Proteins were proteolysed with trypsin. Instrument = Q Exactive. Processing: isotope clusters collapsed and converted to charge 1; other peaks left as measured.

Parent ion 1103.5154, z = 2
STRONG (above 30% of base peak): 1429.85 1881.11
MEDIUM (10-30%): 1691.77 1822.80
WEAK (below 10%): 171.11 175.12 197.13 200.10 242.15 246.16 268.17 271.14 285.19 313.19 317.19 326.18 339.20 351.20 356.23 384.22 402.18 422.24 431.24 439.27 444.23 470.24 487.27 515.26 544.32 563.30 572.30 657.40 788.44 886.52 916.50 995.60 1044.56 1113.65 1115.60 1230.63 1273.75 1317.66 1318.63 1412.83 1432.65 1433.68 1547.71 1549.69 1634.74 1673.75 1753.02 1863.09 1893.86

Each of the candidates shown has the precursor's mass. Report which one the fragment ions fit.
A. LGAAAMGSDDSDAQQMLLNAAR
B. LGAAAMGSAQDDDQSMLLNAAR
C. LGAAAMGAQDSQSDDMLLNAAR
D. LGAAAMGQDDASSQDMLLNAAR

LGAAAMGSDDSDAQQMLLNAAR, labeled A. Matched b and y ions by option: 22 for A, 17 for B, 16 for C and 16 for D.

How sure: almost certain
Peak annotations:
- y1+, 175.12
- y2+, 246.16
- y3+, 317.19
- y4+, 431.24
- y5+, 544.32
- y6+, 657.40
- y7+, 788.44
- y8+, 916.50
- y9+, 1044.56
- y10+, 1115.60
- y11+, 1230.63
- y12+, 1317.66
- y14+, 1547.71
- y15+, 1634.74
- y16+, 1691.77
- y17+, 1822.80
- y18+, 1893.86
- b2+, 171.11
- b3+, 242.15
- b4+, 313.19
- b5+, 384.22
- b6+, 515.26
- y16-H2O+, 1673.75
- a4+, 285.19
- a5+, 356.23
- a6+, 487.27
- int(GAA), 200.10
- int(GAAA), 271.14